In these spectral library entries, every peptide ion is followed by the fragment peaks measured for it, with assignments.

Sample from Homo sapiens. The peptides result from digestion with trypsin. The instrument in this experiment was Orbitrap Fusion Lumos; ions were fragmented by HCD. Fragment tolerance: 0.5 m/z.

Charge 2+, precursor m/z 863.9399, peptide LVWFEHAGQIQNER
(159.1, 63) (immonium W), (175.1, 20) (y1), (185.1, 17) (a2), (213.2, 18) (b2), (229.1, 24), (300.1, 23)
(399.2, 30) (b3), (418.3, 14) (y3), (526.9, 45) (y9(2+)), (546.2, 30) (y4 or b4), (591.5, 15) (y10(2+) or b10(2+)), (659.3, 17) (y5)
(665.0, 35) (y11(2+)), (749.1, 20), (758.0, 89) (y12(2+)), (784.4, 14) (a6), (807.5, 16) (y13(2+)), (812.4, 34) (b6)
(813.4, 20) (b6 iso1), (844.4, 89) (y7), (845.4, 29) (y7 iso1), (855.4, 20), (883.5, 16) (b7), (915.5, 100) (y8)
(916.4, 33) (y8 iso1), (968.4, 13), (969.4, 17), (1052.5, 100) (y9), (1053.5, 40) (y9 iso1), (1097.5, 16)
(1098.4, 20), (1181.5, 67) (y10), (1182.5, 37) (y10 iso1), (1226.5, 18), (1227.5, 33), (1328.6, 47) (y11)
(1329.6, 24) (y11 iso1), (1356.5, 25), (1514.7, 18) (y12), (1515.7, 17) (y12 iso1)
Confidence: 99%

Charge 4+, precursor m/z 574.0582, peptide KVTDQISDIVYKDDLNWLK
(159.1, 18) (immonium W), (185.2, 13), (201.1, 22), (229.1, 15), (260.2, 13) (y2), (292.0, 16)
(316.1, 24), (318.1, 10), (329.2, 16) (b3), (345.1, 14), (386.9, 11) (b7(2+)), (415.2, 12)
(444.2, 24) (b4), (461.3, 28), (516.4, 21) (y8(2+)), (554.2, 12) (b5-H2O), (555.3, 31) (b5-NH3), (556.3, 27)
(557.3, 13), (598.0, 49) (y9(2+)), (628.3, 12), (647.5, 45) (y10(2+)), (648.5, 16), (685.3, 22) (b6)
(704.1, 35) (y11(2+)), (705.1, 11), (761.6, 38) (y12(2+)), (762.5, 16), (796.3, 12), (805.1, 100) (y13(2+))
(806.0, 33), (887.4, 23) (b8), (888.4, 13) (b8 iso1), (903.4, 33) (y7), (904.4, 16) (y7 iso1), (1031.6, 30) (y8)
(1032.5, 17) (y8 iso1), (1194.6, 29) (y9), (1195.6, 23) (y9 iso1), (1196.6, 14)
Confidence: 99%